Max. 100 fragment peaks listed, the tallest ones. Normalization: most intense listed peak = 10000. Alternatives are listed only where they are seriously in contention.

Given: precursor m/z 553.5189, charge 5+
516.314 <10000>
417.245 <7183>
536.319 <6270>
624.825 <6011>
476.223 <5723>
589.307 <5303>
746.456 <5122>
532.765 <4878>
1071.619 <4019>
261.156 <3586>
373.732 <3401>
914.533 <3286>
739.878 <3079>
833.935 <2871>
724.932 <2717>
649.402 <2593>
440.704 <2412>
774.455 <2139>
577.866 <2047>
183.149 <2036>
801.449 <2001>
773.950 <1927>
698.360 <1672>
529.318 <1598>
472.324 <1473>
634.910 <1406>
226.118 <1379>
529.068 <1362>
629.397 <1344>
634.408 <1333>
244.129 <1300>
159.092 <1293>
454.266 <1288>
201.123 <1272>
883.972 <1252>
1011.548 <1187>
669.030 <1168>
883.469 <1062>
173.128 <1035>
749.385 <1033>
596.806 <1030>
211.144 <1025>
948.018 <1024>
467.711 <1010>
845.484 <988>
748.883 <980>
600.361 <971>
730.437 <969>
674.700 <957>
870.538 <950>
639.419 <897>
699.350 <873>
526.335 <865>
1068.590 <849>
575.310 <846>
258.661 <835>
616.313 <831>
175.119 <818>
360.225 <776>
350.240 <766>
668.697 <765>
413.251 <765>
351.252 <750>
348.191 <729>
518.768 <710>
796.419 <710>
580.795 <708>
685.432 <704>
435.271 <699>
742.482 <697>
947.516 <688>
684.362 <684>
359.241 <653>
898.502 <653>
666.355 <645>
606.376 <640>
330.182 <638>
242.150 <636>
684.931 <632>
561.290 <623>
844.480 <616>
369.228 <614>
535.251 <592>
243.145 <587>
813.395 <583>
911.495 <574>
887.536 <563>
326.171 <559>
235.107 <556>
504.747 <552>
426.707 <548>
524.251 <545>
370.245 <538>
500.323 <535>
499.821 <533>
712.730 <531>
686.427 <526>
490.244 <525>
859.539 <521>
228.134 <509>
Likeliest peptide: NGQTREH(+57.02)ALLAFTLGVKQLIVGVNK (0.30); or (+57.02)-NGQTREHALLAFTLGVKQLIVGVNK (0.25)
The fragments leave the site open.
Precursor neutral mass: 2762.558 Da
Assigned peaks under the best match: 261.156 y2 | 360.225 y3 | 417.245 y4 | 516.314 y5 | 258.661 y5^2 | 629.397 y6 | 742.482 y7 | 870.538 y8 | 499.821 y9^2 | 577.866 y11^2 | 634.408 y12^2 | 684.931 y13^2 | 440.704 b7^2 | 476.223 b8^2 | 532.765 b9^2 | 589.307 b10^2 | 624.825 b11^2 | 698.360 b12^2 | 748.883 b13^2 | 833.935 b15^2 | 883.469 b16^2 | 947.516 b17^2 | 1011.548 b18^2 | 674.700 b18^3 | 243.145 y2-H2O | 244.129 y2-NH3 | 467.711 b8-NH3^2 | 524.251 b9-NH3^2 | 580.795 b10-NH3^2 | 616.313 b11-NH3^2 | 739.878 b13-H2O^2 | 796.419 b14-H2O^2 | 242.150 internal QL | 370.245 internal KQL | 413.251 internal GVKQ | 500.323 y9^2 13C | 634.910 y12^2 13C | 685.432 y13^2 13C | 749.385 b13^2 13C | 883.972 b16^2 13C | 948.018 b17^2 13C

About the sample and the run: Sampled organism(s): Drosophila melanogaster. Experimental condition: material: ovary; genotype: transgenic Zucchini-TurboID; treatment: bait: Zucchini-TurboID; extract: streptavidin-enriched biotinylated peptides. Protease: trypsin. The instrument in this experiment was Orbitrap Eclipse; ions were fragmented by HCD.